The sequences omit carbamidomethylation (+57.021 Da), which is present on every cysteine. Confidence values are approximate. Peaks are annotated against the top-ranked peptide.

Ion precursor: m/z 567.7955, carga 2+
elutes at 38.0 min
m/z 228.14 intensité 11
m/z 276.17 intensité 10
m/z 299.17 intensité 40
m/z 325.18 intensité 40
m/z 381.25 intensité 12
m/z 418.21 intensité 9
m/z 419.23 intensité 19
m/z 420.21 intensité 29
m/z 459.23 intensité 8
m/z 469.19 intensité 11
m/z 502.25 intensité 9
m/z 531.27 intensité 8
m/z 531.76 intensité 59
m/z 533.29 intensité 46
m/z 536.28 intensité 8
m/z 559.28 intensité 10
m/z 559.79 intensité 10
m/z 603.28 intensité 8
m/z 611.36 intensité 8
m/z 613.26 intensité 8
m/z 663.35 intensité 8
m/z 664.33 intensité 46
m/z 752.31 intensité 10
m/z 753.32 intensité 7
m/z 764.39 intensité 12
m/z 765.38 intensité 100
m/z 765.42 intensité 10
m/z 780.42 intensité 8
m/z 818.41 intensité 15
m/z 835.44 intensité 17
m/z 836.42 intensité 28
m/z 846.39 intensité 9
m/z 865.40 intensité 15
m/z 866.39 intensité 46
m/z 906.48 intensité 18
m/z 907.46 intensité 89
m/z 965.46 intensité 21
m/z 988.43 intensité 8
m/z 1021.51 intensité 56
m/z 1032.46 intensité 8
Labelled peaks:
  420.21 y4
  533.29 y5
  664.33 y6
  765.38 y7
  836.42 y8
  907.46 y9
  1021.51 y10
  228.14 b2
  299.17 b3
  818.41 y8-H2O
  502.25 y10-H2O^2
  559.28 precursor-NH3^2
Peptide call: INAATMIGQ[Deamidated]SK (prob. 95%)
Mods: deamidation on Q9
Formula: C47H83N13O17S
Precursor mass error: +1.2 ppm
Backbone bonds with an ion: 7 of 10

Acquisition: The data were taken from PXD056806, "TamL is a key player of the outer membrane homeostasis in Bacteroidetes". Sample source (organism): Flavobacterium johnsoniae. Recorded for this sample: medium: CYE medium. Protein cleavage by trypsin. Instrument used: timsTOF Pro.